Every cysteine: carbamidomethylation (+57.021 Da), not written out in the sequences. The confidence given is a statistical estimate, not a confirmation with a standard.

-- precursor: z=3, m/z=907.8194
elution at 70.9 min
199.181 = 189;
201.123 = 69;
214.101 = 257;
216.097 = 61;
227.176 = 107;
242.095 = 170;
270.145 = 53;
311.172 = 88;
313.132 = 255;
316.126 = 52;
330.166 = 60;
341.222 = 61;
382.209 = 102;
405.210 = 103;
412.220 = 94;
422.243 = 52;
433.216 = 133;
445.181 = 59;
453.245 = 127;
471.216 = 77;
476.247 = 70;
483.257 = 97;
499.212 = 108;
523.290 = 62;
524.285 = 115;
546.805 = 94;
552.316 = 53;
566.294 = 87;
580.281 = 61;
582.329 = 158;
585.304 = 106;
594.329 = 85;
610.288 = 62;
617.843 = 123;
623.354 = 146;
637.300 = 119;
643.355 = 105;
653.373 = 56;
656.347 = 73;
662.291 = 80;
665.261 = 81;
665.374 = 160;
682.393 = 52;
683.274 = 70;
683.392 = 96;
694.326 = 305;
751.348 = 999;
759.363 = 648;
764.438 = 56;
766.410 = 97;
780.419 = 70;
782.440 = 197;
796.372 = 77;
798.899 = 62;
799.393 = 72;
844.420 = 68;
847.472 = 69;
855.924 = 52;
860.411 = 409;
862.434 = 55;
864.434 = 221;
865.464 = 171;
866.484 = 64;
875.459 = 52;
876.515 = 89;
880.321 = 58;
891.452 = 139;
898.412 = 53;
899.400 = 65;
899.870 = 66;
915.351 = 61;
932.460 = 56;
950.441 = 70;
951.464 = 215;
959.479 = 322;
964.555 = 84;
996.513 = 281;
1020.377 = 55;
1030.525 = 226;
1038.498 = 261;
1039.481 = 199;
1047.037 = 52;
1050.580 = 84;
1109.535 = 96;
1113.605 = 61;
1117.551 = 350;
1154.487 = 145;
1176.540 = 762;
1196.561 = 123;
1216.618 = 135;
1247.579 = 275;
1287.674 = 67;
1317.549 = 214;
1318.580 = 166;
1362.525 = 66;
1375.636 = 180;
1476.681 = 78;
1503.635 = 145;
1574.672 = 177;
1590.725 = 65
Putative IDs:
1. TVPATAAATVVPVGGAAAVSAVTPGEASGGGK, probability 0.90
Calculated monoisotopic mass: 2720.4345 Da
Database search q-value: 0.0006
Protein's organism: Ectocarpus siliculosus
Observed mass: 2720.436 Da
Fragment matches: 759.363 = y9, 860.411 = y10, 1117.551 = y13, 959.479 = y11, 1030.525 = y12, 1216.618 = y14, 453.245 = int PVGGAA, 499.212 = int PGEASG, 405.210 = y5, 382.209 = int PVGGA, 483.257 = int PATAAA, 766.410 = b9-H2O, 412.220 = int PATAA, 311.172 = int PVGG, 594.329 = b7-H2O, 964.555 = b11-H2O, 476.247 = y6, 201.123 = b2, 523.290 = b6-H2O, 216.097 = int ASG, 270.145 = int PAT

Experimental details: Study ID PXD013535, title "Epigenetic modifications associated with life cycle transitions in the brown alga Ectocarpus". Organism(s): Ectocarpus siliculosus. Conditions of this sample: strain: Ec32; material: histones from isolated nuclei; extract: acid-extracted histones, SDS-PAGE gel band, protease digest. Protein digestion was performed with trypsin. Spectra from Q Exactive HF-X, fragmentation method HCD.